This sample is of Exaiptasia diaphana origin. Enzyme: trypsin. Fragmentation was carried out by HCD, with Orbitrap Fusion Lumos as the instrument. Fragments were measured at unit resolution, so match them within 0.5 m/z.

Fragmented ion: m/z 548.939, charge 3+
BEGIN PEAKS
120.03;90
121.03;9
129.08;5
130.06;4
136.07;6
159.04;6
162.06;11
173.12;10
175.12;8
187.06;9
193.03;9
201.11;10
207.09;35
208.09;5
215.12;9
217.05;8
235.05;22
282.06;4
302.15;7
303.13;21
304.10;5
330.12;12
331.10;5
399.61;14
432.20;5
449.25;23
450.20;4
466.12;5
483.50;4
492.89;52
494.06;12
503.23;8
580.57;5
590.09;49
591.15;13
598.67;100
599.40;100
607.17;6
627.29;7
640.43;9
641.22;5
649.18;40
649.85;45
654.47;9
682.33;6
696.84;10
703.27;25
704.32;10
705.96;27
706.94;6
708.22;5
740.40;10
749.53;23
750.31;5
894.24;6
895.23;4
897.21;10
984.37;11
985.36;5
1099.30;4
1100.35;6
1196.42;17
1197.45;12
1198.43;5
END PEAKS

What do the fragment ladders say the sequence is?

Precursor m/z 548.939 at 3+ works out to 1643.795 Da neutral mass.

Beginning at water plus a proton (19.018), read the y ions from the C-terminus:
y1 175.12: +156.10 = R
y2 303.13: +128.01 = K/Q
y3 432.20: +129.07 = E
y4 503.23: +71.03 = A
y5 590.09: +86.86 = S
y6 703.27: +113.18 = L/I
y7 897.21: +193.94 = H(+57.02)
y8 984.37: +87.16 = S
y9 1099.30: +114.93 = D
y10 1196.42: +97.12 = P
Between the last y ion and the whole peptide (MH+): 448.38 = a gap of unknown composition

These singly charged ions give only part of the sequence: {448.38}PDSH[Carbamidomethyl]LSAE(K/Q)R. Each L may be isoleucine.

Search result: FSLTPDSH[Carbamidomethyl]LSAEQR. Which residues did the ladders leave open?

FSLT weighs 448.232, for the gap of 448.38.
Whole peptide: calculated 1643.790 Da, measured 1643.795.

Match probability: 85%
Matched peaks:
mz,ion
598.67,y10 2+
120.03,F immonium
492.89,y8 2+
590.09,y5
649.18,y11 2+
207.09,a2
705.96,y12 2+
703.27,y6
749.53,y13 2+
449.25,y7 2+ or b4
235.05,b2
303.13,y2
1196.42,y10
399.61,y10 3+
591.15,y5 isotope
1197.45,y10 isotope
330.12,b3-H2O
984.37,y8
740.40,y13-H2O 2+
897.21,y7
696.84,y12-H2O 2+
704.32,y6 isotope
640.43,y11-H2O 2+
217.05,b2-H2O
175.12,y1
503.23,y4
607.17,b11 2+
432.20,y3
985.36,y8 isotope
1099.30,y9